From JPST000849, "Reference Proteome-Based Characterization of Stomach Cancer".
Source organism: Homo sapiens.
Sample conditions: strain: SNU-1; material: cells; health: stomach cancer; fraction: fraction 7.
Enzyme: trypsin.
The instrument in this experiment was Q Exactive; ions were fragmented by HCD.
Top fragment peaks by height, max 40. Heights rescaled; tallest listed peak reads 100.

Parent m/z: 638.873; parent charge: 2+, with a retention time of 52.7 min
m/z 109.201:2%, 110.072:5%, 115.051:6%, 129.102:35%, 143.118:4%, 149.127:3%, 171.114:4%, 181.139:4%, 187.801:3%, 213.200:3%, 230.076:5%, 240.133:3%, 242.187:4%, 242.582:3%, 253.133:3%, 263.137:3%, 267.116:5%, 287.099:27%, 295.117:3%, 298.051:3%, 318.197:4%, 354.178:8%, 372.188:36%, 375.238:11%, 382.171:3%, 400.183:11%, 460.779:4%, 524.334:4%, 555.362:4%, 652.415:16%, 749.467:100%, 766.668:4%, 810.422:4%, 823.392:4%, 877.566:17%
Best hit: GGDGIKPPPIIGR
Posterior probability: 0.99
Other candidates: n/a
Modified residues: none | Backbone bonds with an ion: 7 of 12 | Protein match: Obg-like ATPase 1 (OLA1, Q9NTK5) | Protein positions: 6-18 | Stretches of unproven order: P9-R13
Interpreted peaks:
  555.362 y5
  652.415 y6
  749.467 y7
  375.238 y7++
  877.566 y8
  524.334 y10++
  115.051 b2
  230.076 b3
  287.099 b4
  400.183 b5
  318.197 y6-NH3++
  382.171 b5-H2O
  372.188 a5
  143.118 internal-GI-CO
  171.114 internal-GI
  242.187 internal-IK